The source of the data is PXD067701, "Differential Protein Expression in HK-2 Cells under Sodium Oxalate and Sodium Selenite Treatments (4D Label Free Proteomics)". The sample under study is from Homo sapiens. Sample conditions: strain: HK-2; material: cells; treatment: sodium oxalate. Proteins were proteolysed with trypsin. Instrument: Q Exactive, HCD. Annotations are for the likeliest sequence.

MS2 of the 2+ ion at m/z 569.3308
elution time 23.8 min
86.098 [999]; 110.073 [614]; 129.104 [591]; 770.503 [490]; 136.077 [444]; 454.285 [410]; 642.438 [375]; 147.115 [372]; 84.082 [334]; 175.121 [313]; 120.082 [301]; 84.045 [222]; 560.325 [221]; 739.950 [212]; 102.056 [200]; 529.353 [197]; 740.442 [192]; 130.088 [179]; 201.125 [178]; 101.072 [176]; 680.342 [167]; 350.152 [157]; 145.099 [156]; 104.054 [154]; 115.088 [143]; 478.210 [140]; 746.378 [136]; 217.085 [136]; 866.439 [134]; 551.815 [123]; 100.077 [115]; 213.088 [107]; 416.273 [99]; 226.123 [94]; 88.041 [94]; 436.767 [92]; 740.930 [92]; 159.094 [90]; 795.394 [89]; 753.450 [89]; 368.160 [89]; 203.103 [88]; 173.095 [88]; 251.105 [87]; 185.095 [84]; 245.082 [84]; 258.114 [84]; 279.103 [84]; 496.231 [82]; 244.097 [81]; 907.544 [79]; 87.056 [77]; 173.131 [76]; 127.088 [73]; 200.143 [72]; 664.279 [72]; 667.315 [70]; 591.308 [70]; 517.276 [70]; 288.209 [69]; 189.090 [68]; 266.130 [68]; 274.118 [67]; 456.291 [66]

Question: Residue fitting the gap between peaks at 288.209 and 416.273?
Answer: Between the peaks lies a gap of 128.064, matching glutamine (Q), for which the residue mass is 128.059.

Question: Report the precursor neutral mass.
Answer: 1136.647 Da; that is (m/z − 1.00728) times 2.

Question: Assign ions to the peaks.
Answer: 175.12 y1, 288.21 y2, 416.27 y3, 529.35 y4, 642.44 y5, 770.50 y6, 907.54 y7, 454.29 y7^2+, 368.16 b3, 496.23 b4, 213.09 b2-18, 350.15 b3-18, 478.21 b4-18, 591.31 b5-18, 102.06 a1, 203.10 a2, 560.33 prec-18^2+, 266.13 internal HQ, 84.05 imm. E-18, 86.10 imm. L/I, 101.07 imm. Q, 110.07 imm. H

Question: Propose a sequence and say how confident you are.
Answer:
- ETHQLLQLR, very strong